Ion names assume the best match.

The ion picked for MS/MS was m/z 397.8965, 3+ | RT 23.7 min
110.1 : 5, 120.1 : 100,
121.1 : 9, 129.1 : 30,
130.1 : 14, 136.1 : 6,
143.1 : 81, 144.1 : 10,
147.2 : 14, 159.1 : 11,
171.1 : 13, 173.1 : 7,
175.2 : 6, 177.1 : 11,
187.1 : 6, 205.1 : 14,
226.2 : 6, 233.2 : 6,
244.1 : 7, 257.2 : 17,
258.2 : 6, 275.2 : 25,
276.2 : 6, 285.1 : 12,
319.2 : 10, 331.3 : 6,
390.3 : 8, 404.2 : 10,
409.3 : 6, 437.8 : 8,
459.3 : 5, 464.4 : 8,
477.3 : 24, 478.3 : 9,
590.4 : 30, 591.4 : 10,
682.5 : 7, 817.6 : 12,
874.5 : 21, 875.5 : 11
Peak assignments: 147.2 -> y1 +K; 275.2 -> y2 +K; 390.3 -> y3 +D; 477.3 -> y4 +S; 590.4 -> y5 +I; 817.6 -> y8 +GGI; 409.3 -> y8²⁺; 874.5 -> y9 +G; 437.8 -> y9²⁺; 171.1 -> b2 +GL; 129.1 -> y1-H2O; 257.2 -> y2-H2O; 143.1 -> a2; 404.2 -> a5; 120.1 -> immonium F; 478.3 -> y4 M+1; 591.4 -> y5 M+1; 875.5 -> y9 M+1
Hits:
1. GLFGGGIISDKK, probability 0.99
Chemical formula: C54H90N14O16
Error: +1.5 ppm
Backbone bonds with an ion: 8 of 11
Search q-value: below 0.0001
Protein: Transcriptional regulator, TrmB (Nmar_0114, A9A153)
Location: 198-209
Protein's organism: Nitrosopumilus maritimus
Measured neutral mass: 1190.668 Da
Residues the ladder does not order: G1-L2, G5-I7

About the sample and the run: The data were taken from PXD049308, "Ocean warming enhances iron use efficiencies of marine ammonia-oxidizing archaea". The biological material was derived from Nitrosopumilus maritimus SCM1. The sample: strain: SCM1; material: whole cells; medium: trace metal clean medium with 1 mM ammonia. The peptides come from proteins digested with trypsin. Instrument | Orbitrap Fusion. Fragment masses are of low resolution, good to about 0.5 m/z.